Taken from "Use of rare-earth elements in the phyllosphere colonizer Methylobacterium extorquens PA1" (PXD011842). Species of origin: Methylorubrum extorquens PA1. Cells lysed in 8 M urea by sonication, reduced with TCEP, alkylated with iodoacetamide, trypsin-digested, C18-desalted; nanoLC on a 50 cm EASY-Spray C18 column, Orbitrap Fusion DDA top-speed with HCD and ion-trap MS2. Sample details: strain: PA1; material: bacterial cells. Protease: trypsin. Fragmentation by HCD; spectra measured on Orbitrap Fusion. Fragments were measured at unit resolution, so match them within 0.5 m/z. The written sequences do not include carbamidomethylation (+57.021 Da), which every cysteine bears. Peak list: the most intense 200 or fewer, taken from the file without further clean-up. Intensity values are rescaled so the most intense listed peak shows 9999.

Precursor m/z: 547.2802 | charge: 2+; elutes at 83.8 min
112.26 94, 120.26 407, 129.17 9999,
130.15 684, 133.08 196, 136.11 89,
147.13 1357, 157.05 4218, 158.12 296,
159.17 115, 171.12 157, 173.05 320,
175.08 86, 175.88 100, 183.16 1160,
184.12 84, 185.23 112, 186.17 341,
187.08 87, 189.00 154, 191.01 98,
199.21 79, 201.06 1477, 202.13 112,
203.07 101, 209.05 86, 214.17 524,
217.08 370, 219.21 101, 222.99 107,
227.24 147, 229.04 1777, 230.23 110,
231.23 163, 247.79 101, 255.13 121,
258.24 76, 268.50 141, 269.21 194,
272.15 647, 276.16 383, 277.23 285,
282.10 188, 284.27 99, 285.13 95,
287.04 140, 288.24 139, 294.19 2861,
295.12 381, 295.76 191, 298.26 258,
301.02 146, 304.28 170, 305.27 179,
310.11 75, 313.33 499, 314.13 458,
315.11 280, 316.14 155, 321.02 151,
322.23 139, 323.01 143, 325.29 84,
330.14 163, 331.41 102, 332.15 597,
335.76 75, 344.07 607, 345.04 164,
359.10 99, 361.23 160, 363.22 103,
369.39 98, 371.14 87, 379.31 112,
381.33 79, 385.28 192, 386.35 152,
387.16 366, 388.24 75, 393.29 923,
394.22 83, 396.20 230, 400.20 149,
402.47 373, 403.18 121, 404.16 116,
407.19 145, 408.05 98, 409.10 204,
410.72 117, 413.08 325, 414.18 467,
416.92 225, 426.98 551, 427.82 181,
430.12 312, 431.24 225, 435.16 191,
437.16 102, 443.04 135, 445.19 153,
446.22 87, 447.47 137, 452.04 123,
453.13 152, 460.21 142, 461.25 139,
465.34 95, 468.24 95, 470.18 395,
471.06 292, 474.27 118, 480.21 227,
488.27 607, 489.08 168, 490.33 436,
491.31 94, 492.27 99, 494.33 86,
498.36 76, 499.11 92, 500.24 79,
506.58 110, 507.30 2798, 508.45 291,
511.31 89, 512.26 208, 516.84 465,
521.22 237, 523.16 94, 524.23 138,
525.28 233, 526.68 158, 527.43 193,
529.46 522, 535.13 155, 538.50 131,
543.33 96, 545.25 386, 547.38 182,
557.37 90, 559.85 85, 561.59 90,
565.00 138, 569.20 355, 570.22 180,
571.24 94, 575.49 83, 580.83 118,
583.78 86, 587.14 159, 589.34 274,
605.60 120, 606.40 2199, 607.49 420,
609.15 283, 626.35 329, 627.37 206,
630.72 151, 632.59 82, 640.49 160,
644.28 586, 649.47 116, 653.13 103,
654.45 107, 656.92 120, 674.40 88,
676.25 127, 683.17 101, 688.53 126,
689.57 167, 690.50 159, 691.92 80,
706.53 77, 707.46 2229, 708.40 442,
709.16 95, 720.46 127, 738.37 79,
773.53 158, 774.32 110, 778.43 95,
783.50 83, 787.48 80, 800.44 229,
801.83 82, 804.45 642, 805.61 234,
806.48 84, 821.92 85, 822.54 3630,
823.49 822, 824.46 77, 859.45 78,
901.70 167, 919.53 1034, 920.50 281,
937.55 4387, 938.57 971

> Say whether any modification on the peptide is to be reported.
Yes, namely carbamylation on the N-terminus.

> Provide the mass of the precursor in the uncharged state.
1092.546 Da; that is (m/z − 1.00728) times 2.

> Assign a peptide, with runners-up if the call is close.
[Carbamyl]-LDDTVNVFK (confidence 0.85)

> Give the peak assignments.
120.26  immonium F
129.17  a1
147.13  y1
157.05  b1
272.15  b2
276.16  y2-18
294.19  y2
387.16  b3
388.24  b3 M+1
393.29  y3
394.22  y3 M+1
470.18  b4-18
488.27  b4
489.08  b4 M+1
490.33  y4-17
491.31  y4-17 M+1
507.30  y4
508.45  y4 M+1
569.20  b5-18
589.34  y5-17
606.40  y5
607.49  y5 M+1
707.46  y6
708.40  y6 M+1
800.44  b7
804.45  y7-18
805.61  y7-18 M+1
822.54  y7
823.49  y7 M+1
919.53  y8-18 or a8
937.55  y8
938.57  y8 M+1

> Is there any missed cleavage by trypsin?
No missed cleavages.

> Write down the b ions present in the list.
b1, b2, b3, b4 and b7.

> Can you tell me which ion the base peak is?
The peak at m/z 129.17 is the ion a1, which here means the first residue (L), charge 1+, minus CO.

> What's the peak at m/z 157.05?
What appears at m/z 157.05 is b1, namely the first residue (L), charge 1+.